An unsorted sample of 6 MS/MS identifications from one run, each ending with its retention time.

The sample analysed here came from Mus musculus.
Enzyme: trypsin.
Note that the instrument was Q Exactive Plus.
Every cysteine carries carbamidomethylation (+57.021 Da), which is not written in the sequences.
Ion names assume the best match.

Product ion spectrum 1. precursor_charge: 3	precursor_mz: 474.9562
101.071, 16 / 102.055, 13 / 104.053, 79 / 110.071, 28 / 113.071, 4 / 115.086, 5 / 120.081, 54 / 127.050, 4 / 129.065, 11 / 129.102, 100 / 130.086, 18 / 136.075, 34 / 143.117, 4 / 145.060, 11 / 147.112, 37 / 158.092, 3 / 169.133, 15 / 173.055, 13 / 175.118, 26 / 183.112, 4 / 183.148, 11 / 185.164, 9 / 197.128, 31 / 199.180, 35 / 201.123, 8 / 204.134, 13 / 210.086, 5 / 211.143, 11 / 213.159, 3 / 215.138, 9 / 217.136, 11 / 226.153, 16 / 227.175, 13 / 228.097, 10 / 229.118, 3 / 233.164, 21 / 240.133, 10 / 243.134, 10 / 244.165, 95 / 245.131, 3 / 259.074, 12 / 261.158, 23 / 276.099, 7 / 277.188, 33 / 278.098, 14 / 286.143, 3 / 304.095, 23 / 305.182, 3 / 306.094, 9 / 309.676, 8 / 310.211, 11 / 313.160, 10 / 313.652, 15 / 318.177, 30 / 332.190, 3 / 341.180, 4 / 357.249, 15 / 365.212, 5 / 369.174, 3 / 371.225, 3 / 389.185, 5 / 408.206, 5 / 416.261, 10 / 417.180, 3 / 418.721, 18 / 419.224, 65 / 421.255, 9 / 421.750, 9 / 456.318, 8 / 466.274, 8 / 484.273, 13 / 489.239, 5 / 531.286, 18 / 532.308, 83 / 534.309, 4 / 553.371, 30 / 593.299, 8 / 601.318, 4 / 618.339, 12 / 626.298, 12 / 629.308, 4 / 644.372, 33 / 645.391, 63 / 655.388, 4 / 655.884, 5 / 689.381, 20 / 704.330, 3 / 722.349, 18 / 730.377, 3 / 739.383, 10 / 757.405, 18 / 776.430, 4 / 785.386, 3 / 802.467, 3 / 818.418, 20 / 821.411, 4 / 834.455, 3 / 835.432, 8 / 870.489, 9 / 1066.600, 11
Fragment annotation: y1 at 147.112; y2 at 244.165; y3 at 357.249; y4 at 456.318; y5 at 553.371; y5++ at 277.188; y11++ at 655.388; b3 at 371.225; b6 at 757.405; b7 at 870.489; b8++ at 484.273; b9 at 1066.600; y1-H2O at 129.102; y1-NH3 at 130.086; y2-H2O at 226.153; immonium E at 102.055; y11++ M+1 at 655.884
ID: LKEKEELPVIPK [high]
RT (min): 63.5

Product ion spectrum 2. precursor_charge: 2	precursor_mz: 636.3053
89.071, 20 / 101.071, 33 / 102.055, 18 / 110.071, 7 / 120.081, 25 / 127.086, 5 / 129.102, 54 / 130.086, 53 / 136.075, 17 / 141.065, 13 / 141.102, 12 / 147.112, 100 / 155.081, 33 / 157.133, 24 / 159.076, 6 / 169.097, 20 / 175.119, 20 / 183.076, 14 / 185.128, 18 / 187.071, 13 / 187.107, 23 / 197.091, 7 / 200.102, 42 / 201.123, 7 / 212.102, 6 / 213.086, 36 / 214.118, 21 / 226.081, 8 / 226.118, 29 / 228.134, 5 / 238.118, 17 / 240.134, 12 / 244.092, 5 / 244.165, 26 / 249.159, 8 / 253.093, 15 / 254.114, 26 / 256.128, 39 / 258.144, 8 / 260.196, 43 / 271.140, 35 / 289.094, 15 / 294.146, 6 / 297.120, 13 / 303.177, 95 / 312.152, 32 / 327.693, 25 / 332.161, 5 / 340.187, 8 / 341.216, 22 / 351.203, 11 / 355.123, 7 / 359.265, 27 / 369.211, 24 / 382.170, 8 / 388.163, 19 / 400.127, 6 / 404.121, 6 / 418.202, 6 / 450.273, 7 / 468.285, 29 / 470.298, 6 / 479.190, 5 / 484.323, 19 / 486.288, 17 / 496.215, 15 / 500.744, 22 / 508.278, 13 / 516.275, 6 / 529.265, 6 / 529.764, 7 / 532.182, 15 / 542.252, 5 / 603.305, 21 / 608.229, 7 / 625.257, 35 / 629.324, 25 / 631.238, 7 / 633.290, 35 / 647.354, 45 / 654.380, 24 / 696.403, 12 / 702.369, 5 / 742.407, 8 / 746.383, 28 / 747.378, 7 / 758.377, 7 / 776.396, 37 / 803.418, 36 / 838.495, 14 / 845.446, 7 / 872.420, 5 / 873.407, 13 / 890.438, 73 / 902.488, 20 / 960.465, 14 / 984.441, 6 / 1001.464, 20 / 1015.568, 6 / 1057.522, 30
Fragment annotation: y1 at 147.112; y2 at 260.196; y3 at 359.265; y5 at 647.354; y6 at 776.396; y7 at 890.438; b2 at 183.076; b3 at 254.114; b4 at 382.170; b5 at 496.215; b6 at 625.257; y1-H2O at 129.102; y1-NH3 at 130.086; y4-NH3 at 470.298; y7-H2O at 872.420; y7-NH3 at 873.407; y8-NH3 at 1001.464; y8-H2O++ at 500.744; b5-NH3 at 479.190; b6-NH3 at 608.229; a2 at 155.081; a3 at 226.118; internal AAQ at 271.140; internal QVL at 341.216; internal CQV at 388.163; internal NEC at 404.121; internal QNEC at 532.182; immonium Q at 101.071; immonium E at 102.055
ID: (pyro)-QAAQNECQVLK [high]
RT (min): 53.4

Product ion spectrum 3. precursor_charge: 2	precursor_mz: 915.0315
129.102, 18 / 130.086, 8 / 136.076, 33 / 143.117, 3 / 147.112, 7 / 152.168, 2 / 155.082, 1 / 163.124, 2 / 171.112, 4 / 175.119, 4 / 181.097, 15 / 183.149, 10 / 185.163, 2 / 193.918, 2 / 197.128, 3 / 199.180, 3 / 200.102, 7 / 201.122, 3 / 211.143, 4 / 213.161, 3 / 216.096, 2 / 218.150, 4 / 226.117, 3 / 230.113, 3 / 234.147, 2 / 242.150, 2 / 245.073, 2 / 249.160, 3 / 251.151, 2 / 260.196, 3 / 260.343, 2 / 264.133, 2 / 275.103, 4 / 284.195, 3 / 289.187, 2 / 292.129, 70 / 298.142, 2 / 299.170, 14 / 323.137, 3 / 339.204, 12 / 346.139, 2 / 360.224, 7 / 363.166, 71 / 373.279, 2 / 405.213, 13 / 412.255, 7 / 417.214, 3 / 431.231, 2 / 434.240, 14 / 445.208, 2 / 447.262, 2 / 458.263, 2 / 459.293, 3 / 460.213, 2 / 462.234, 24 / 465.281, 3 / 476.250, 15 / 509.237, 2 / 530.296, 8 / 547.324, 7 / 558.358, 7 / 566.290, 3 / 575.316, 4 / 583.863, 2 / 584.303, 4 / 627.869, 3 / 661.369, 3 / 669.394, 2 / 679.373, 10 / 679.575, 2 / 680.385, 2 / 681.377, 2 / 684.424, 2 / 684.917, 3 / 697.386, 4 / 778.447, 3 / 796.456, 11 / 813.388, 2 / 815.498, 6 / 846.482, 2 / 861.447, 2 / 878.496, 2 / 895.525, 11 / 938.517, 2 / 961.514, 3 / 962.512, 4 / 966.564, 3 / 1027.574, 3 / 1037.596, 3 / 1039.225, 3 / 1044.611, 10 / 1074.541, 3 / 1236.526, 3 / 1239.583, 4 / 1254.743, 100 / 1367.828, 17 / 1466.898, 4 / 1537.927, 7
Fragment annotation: y1 at 147.112; y2 at 218.150; y3 at 289.187; y4 at 360.224; y5 at 459.293; y6 at 558.358; y9 at 815.498; y11 at 1044.611; y13 at 1254.743; y13++ at 627.869; y14 at 1367.828; y14++ at 684.424; y15 at 1466.898; y16 at 1537.927; b2 at 292.129; b3 at 363.166; b4 at 462.234; b5 at 575.316; y1-H2O at 129.102; y1-NH3 at 130.086; y2-NH3 at 201.122; y11-NH3 at 1027.574; b2-NH3 at 275.103; b3-NH3 at 346.139; b4-NH3 at 445.208; a2 at 264.133; a4 at 434.240; a5 at 547.324; internal AV-CO at 143.117; internal AV at 171.112; internal LP-CO at 183.149; internal VL-CO at 185.163; internal QA at 200.102; internal LP at 211.143; internal VL at 213.161; internal QT at 230.113; internal IQ at 242.150; internal AVL at 284.195; internal QAV at 299.170; internal PIQ at 339.204; internal QAVL at 412.255; internal PIQTGS at 584.303; immonium Y at 136.076
ID: YQAVLPIQTGSIVVAAAK [high]
RT (min): 128.5

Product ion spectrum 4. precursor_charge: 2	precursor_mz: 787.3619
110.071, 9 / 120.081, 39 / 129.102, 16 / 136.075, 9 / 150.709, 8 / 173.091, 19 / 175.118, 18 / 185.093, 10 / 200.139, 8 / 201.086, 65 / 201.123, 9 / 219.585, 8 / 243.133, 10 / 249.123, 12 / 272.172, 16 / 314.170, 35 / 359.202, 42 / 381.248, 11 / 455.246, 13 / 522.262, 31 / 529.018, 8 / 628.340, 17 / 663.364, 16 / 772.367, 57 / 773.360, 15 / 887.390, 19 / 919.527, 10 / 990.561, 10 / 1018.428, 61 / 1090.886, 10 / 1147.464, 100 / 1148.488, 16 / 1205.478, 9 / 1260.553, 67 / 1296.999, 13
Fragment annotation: y1 at 175.118; y3 at 359.202; y4 at 522.262; y6 at 772.367; y7 at 887.390; y8 at 1018.428; y9 at 1147.464; y10 at 1260.553; b2 at 201.086; b3 at 314.170; a2 at 173.091; internal PS at 185.093; internal LE at 243.133; immonium Y at 136.075
ID: EAILEMDSYYPSR [high]
RT (min): 105.4

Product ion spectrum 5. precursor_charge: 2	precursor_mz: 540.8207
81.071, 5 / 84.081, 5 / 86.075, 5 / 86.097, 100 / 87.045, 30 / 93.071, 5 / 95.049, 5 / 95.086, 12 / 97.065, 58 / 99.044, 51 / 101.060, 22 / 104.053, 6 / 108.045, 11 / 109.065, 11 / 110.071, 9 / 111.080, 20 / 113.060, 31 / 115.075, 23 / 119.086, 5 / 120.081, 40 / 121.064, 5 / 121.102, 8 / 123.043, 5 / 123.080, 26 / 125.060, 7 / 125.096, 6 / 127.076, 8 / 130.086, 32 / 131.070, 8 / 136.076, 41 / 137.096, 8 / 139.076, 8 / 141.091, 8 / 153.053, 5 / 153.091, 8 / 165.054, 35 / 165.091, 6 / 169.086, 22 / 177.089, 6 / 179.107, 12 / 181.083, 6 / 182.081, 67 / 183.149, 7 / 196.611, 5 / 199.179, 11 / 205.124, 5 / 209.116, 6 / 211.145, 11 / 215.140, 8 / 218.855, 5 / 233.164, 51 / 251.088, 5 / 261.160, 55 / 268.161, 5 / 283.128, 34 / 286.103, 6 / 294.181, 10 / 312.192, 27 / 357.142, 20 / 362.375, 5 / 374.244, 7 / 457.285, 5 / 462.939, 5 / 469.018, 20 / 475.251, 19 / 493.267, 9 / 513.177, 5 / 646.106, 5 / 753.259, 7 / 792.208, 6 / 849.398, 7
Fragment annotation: y1 at 182.081; y2 at 283.128; y4 at 493.267; b2 at 261.160; b3 at 374.244; y4-H2O at 475.251; a2 at 233.164; internal LTP-H2O at 294.181; internal LTP at 312.192; immonium L/I at 86.097; immonium F at 120.081; immonium Y at 136.076
ID: LFILTPLTY [high]
RT (min): 160.6

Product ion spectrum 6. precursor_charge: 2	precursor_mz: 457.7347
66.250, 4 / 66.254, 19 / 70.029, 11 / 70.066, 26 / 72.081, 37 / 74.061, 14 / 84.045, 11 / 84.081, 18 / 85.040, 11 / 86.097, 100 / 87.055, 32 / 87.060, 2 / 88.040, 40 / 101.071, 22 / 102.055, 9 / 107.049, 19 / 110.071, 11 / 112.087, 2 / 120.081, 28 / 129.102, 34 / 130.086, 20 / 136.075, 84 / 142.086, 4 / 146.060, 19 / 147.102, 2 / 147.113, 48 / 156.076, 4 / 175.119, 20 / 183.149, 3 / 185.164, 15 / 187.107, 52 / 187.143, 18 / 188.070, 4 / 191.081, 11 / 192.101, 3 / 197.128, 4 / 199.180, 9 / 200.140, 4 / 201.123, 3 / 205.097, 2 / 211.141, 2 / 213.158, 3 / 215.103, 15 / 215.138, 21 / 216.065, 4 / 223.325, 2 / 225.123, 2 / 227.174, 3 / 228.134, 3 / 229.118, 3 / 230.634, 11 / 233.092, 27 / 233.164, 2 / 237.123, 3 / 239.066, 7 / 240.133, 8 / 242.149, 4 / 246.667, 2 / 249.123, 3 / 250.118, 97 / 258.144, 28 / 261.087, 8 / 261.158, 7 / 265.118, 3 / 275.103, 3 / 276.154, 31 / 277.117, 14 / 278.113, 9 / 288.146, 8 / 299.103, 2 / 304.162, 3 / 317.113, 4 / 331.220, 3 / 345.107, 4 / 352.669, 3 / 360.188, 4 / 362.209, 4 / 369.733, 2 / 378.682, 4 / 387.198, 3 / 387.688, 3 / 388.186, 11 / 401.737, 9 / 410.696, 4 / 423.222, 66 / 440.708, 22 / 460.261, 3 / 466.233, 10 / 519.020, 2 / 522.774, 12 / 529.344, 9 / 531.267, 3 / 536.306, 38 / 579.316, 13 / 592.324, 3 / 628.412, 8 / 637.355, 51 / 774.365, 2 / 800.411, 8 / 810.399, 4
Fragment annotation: y1 at 147.113; y2 at 276.154; y3 at 423.222; y4 at 536.306; y5 at 637.355; y6 at 800.411; b2 at 278.113; y1-H2O at 129.102; y1-NH3 at 130.086; y2-H2O at 258.144; b2-NH3 at 261.087; a1 at 87.055; a2 at 250.118; internal TI-CO at 187.143; internal TI-H2O at 197.128; internal TI at 215.138; internal IF-CO at 233.164; internal YT-CO at 237.123; internal FE-CO at 249.123; internal IF at 261.158; internal YT at 265.118; internal FE at 277.117; internal TIF at 362.209; immonium T at 74.061; immonium E-H2O at 84.045; immonium K-NH3 at 84.081; immonium L/I at 86.097; immonium E at 102.055; immonium F at 120.081; immonium Y at 136.075
ID: NYTIFEK [high]
RT (min): 69.1